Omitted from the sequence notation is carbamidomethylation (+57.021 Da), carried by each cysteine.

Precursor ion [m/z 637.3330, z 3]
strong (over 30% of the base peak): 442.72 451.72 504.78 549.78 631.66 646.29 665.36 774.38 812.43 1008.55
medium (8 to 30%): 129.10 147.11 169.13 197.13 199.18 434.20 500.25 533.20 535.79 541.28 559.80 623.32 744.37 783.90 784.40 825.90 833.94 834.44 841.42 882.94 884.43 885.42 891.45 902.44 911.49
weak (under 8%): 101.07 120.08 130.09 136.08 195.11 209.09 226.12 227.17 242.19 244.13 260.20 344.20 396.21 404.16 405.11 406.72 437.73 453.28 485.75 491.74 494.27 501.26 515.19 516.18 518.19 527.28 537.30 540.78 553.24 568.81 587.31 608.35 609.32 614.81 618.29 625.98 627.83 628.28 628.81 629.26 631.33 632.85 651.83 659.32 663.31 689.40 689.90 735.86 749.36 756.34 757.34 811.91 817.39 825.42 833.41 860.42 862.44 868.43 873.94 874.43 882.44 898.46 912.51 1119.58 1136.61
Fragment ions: 147.11 y1; 260.20 y2; 537.30 y4; 608.35 y5; 665.36 y6; 812.43 y7; 406.72 y7²⁺; 911.49 y8; 1008.55 y9; 504.78 y9²⁺; 1136.61 y10; 568.81 y10²⁺; 632.85 y11²⁺; 689.40 y12²⁺; 833.94 y14²⁺; 891.45 y15²⁺; 244.13 b2; 404.16 b3; 533.20 b4; 646.29 b5; 774.38 b6; 902.44 b7; 451.72 b7²⁺; 500.25 b8²⁺; 549.78 b9²⁺; 623.32 b10²⁺; 651.83 b11²⁺; 744.37 b13²⁺; 825.90 b14²⁺; 882.44 b15²⁺; 129.10 y1-H2O; 130.09 y1-NH3; 242.19 y2-H2O; 1119.58 y10-NH3; 825.42 y14-NH3²⁺; 882.94 y15-NH3²⁺; 226.12 b2-H2O; 515.19 b4-H2O; 516.18 b4-NH3; 628.28 b5-H2O; 629.26 b5-NH3; 884.43 b7-H2O; 885.42 b7-NH3; 442.72 b7-H2O²⁺; 491.74 b8-NH3²⁺; 540.78 b9-H2O²⁺; 541.28 b9-NH3²⁺; 614.81 b10-NH3²⁺; 735.86 b13-NH3²⁺; 817.39 b14-NH3²⁺; 873.94 b15-NH3²⁺; 618.29 a5; 631.33 parent-H2O³⁺; 631.66 parent-NH3³⁺; 169.13 internal PV-CO; 197.13 internal PV; 344.20 internal PVF; 405.11 internal DCE; 453.28 internal KQPV; 518.19 internal DCEI; 101.07 imm. Q; 120.08 imm. F; 136.08 imm. Y; 689.90 y12²⁺ iso1; 834.44 y14²⁺ iso1
Candidate peptides:
1. KDCEIKQPVFGANYIK - 99%
Elemental formula: C86H136N22O25S; Precursor error: +0.2 ppm; Share of listed intensity explained: 82%; Measured neutral mass: 1908.977 Da

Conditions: Conditions of this sample: run type: standard. Method used for fragmentation: HCD. These are synthetic peptides, not a digest.